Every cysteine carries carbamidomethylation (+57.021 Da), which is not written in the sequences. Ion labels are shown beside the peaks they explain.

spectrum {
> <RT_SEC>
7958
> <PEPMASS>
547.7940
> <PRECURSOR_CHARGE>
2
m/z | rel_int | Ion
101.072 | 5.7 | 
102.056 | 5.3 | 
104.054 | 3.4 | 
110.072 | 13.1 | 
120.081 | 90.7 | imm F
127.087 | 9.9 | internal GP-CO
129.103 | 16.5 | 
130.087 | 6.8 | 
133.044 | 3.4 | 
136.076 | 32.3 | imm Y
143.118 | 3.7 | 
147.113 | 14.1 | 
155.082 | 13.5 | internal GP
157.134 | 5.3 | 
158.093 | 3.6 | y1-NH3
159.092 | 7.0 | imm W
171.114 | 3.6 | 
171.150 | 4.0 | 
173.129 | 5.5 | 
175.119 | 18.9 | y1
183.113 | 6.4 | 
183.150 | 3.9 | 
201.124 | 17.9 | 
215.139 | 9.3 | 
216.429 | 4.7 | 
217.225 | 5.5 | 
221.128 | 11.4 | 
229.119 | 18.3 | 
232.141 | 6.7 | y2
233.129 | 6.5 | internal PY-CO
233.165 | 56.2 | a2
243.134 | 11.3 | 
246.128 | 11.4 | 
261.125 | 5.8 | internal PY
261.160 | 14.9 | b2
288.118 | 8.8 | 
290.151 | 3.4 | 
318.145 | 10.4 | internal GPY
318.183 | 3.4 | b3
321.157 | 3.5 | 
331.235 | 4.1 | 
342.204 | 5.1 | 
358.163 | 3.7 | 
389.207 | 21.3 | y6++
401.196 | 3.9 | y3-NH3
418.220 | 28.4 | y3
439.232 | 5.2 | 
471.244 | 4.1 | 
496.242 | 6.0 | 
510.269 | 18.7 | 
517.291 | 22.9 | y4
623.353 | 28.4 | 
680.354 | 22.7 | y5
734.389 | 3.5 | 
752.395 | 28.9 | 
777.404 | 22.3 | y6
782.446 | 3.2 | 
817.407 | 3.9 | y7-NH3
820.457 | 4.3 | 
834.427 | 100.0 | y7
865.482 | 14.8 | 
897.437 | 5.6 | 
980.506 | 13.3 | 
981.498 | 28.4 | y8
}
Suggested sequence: LFGPYVWGR
How sure: 99%
Modified residues: none | Molecular formula: C55H75N13O11 | Calculated monoisotopic mass: 1093.5709 Da | Matched intensity: 60% | Bonds covered: 8 of 8 | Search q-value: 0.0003 | Precursor neutral mass: 1093.573 Da | Order taken from the database: none

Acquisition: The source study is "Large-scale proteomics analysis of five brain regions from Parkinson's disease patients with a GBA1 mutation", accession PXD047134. organism=Homo sapiens. Sample details: material: brain tissue; clinical group: idiopathic Parkinson's disease. Enzyme used for proteolysis: trypsin. Fragment spectra were generated by HCD and measured on Q Exactive HF.